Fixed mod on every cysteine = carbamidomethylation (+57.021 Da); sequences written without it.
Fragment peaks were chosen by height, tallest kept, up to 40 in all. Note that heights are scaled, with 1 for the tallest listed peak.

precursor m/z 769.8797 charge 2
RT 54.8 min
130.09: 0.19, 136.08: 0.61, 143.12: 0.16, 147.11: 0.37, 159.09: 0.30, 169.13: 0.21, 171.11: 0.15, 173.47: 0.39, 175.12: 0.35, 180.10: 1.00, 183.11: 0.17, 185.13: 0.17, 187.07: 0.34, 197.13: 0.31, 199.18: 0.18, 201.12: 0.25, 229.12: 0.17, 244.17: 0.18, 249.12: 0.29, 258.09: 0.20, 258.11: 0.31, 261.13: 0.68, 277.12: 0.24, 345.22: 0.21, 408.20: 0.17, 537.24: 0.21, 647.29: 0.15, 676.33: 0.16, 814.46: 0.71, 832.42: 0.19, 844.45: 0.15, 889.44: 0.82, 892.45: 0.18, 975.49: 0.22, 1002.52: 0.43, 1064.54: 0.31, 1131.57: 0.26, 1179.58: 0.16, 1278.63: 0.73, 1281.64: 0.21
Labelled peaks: y9+ at 889.44; y12+ at 1278.63; b2+ at 261.13; y10+ at 1002.52; y1+ at 175.12; b2-CH4SO+ at 197.13; y11+ at 1131.57; y3+ at 345.22; b4+ at 537.24; y8+ at 832.42; b3+ at 408.20; y6+ at 676.33
First choice: IM[Oxidation]FEIGGVSEDVAR
ID confidence: confident
Modifications: oxidation on M2 | Elemental formula: C66H107N17O23S | Calculated mass: 1537.7446 Da | Mass error: +0.1 ppm | Bonds covered: 8 of 13 | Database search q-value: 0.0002

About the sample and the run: Enzyme used for proteolysis: trypsin. Which instrument and fragmentation? Orbitrap Fusion and HCD.